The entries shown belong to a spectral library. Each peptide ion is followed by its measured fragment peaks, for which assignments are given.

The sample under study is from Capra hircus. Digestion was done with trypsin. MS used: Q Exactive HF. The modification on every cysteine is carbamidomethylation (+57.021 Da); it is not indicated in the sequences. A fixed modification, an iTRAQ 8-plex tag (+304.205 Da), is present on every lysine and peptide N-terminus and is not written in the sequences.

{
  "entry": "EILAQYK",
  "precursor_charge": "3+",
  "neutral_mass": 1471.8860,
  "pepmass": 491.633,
  "x": [101.071, 104.053, 110.071, 129.102, 136.076, 139.086, 141.092, 143.107, 145.100, 147.109, 149.117, 153.107, 159.105, 163.111, 199.107, 201.182, 203.183, 205.190, 219.192, 221.194, 223.201, 227.103, 304.226, 305.208, 404.278, 408.256, 426.278, 434.250, 436.248, 438.247, 451.314, 473.298, 519.341, 539.321, 547.335, 614.375, 660.419, 662.337, 663.351, 731.460],
  "h": [18, 32, 8, 9, 47, 13, 21, 10, 23, 32, 13, 25, 10, 10, 10, 36, 33, 20, 28, 21, 12, 14, 8, 30, 19, 8, 14, 100, 54, 8, 73, 9, 13, 7, 72, 22, 28, 10, 8, 9],
  "label": ["imm(Q)", "", "", "", "imm(Y)", "", "", "", "", "", "", "", "", "", "", "", "", "", "", "", "", "", "", "cleaved tag", "", "", "", "b1", "", "", "y1", "", "a2", "", "b2", "y2", "b3", "", "", "b4"]
}
Posterior probability: 99%

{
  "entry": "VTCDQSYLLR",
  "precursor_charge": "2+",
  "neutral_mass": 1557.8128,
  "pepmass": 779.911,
  "x": [136.076, 141.091, 145.101, 147.109, 158.092, 159.104, 163.111, 175.119, 201.181, 203.183, 205.190, 219.192, 262.085, 271.176, 288.203, 304.225, 305.208, 376.284, 401.287, 404.125, 404.277, 505.323, 564.352, 651.381, 761.430, 762.420, 894.469, 908.446, 977.460, 995.475, 1054.496, 1111.518, 1155.546, 1158.539, 1236.601, 1254.614, 1340.631, 1412.713, 1416.720, 1418.731],
  "h": [30, 14, 18, 21, 12, 9, 10, 80, 31, 18, 8, 12, 8, 16, 11, 15, 19, 13, 9, 9, 56, 8, 12, 16, 9, 15, 17, 8, 12, 13, 26, 10, 78, 8, 8, 100, 10, 17, 19, 12],
  "label": ["imm(Y)", "", "", "", "y1-NH3", "", "", "y1", "", "", "", "", "internal TC", "y2-NH3", "y2", "", "", "a1", "y3", "internal CDQ", "b1", "b2", "y4", "y5", "y6-H2O", "y6-NH3", "y7", "b5", "b6-H2O", "b6", "y8", "", "y9", "b7", "", "", "", "", "", ""]
}
Posterior probability: 99%

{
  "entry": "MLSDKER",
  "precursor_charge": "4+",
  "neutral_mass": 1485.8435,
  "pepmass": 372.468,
  "x": [104.053, 110.071, 112.087, 129.103, 138.608, 139.086, 141.092, 145.100, 147.109, 152.608, 153.108, 158.094, 159.104, 163.112, 175.119, 190.152, 201.183, 203.183, 205.191, 219.193, 221.195, 227.435, 305.210, 321.203, 368.733, 408.255, 420.238, 424.282, 426.248, 432.256, 436.249, 469.760, 519.300, 526.304, 591.829, 634.313, 747.411, 792.422, 796.415, 887.486],
  "h": [33, 15, 3, 3, 4, 4, 10, 7, 10, 6, 100, 5, 7, 4, 24, 4, 13, 10, 4, 4, 3, 4, 9, 3, 16, 6, 7, 3, 4, 5, 16, 15, 5, 7, 3, 6, 4, 3, 3, 3],
  "label": ["imm(M)", "", "imm(R-NH3)", "", "", "", "", "", "", "", "", "y1-NH3", "", "", "y1", "", "", "", "", "", "", "", "cleaved tag", "", "y3^2", "a1", "", "", "y4^2", "", "b1", "y5^2", "", "y6^2", "", "", "", "", "", ""]
}
Posterior probability: 99%